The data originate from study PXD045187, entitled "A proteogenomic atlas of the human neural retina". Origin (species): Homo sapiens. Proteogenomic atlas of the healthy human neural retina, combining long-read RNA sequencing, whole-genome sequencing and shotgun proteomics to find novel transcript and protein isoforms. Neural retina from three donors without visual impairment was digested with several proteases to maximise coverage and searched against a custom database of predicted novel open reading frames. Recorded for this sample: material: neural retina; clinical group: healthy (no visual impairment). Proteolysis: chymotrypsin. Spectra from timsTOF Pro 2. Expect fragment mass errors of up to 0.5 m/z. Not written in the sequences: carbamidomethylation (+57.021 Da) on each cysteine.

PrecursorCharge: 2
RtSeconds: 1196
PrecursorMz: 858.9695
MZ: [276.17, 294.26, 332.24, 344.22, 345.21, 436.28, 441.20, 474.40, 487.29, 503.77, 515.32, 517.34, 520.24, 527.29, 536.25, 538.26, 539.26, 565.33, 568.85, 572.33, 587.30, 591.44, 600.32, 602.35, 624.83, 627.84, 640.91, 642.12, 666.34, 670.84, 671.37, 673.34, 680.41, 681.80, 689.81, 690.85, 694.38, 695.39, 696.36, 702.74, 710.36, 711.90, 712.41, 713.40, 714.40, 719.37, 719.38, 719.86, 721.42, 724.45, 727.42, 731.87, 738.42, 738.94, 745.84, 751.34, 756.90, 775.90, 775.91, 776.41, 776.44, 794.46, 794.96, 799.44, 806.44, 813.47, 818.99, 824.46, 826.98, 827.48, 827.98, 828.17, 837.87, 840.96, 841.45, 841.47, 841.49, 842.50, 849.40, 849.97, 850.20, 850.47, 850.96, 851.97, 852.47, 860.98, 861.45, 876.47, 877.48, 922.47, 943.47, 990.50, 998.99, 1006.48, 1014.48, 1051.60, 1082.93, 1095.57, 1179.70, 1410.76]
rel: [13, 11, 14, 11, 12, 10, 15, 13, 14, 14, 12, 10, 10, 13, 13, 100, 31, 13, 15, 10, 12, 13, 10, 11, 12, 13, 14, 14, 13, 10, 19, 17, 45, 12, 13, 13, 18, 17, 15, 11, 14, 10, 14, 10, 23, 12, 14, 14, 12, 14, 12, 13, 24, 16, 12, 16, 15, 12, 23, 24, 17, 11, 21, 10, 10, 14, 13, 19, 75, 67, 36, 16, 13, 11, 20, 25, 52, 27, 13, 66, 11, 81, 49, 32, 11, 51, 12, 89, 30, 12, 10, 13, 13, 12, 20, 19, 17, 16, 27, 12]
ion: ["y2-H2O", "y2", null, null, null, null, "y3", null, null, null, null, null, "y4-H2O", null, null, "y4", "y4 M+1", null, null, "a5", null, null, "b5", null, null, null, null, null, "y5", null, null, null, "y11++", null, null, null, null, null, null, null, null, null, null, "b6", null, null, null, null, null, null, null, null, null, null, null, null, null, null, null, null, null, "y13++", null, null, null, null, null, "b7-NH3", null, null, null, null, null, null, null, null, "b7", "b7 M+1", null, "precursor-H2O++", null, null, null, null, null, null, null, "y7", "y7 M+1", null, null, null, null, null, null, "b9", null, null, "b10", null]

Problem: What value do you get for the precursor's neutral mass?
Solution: It is 1715.924 Da, since (m/z − 1.00728) × 2 gives that value.

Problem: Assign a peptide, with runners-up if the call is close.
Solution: ELDKNLKPIKPM[Oxidation]QF
Chance of being right: 0.99

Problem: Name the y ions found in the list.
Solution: y2, y3, y4, y5, y7, y11 and y13.

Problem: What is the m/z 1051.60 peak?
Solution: The peak at m/z 1051.60 comes from b9, that is, the first 9 residues (ELDKNLKPI), charge 1+.

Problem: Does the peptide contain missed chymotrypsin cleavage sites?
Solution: Number missed: 2, directly after L2 and L6.